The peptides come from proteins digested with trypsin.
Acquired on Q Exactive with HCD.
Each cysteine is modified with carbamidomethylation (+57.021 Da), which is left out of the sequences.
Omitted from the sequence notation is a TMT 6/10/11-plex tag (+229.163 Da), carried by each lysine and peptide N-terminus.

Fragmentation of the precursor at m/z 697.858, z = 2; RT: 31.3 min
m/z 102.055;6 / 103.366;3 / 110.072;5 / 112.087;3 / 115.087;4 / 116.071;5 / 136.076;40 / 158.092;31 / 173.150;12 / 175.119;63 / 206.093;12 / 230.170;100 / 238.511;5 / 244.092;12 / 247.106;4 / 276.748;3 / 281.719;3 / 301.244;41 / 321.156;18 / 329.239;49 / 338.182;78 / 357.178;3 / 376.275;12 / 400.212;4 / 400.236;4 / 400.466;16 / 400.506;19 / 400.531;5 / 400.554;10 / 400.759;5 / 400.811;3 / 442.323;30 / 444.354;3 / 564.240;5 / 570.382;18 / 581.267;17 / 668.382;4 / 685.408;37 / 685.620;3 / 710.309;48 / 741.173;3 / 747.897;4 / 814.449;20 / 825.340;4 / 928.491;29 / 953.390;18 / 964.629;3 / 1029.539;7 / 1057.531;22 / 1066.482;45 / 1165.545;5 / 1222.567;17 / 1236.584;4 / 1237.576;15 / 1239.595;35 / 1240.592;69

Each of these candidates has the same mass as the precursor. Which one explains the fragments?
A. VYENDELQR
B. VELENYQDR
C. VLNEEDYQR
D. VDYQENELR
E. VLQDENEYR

Option E: VLQDENEYR. Matched b and y ions by option: 3 for A, 5 for B, 9 for C, 3 for D and 14 for E.

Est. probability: 99%
What each peak is: 102.06 [immonium E], 112.09 [immonium R-NH3], 136.08 [immonium Y], 158.09 [y_1-NH3], 175.12 [y_1], 230.17 [cleaved tag], 244.09 [QD internal], 301.24 [a_1], 321.16 [y_2-NH3], 329.24 [b_1], 338.18 [y_2], 357.18 [LQD internal], 442.32 [b_2], 564.24 [y_4-NH3], 570.38 [b_3], 581.27 [y_4], 668.38 [b_4-NH3], 685.41 [b_4], 710.31 [y_5], 814.45 [b_5], 825.34 [y_6], 928.49 [b_6], 953.39 [y_7], 1029.54 [a_7], 1057.53 [b_7], 1066.48 [y_8]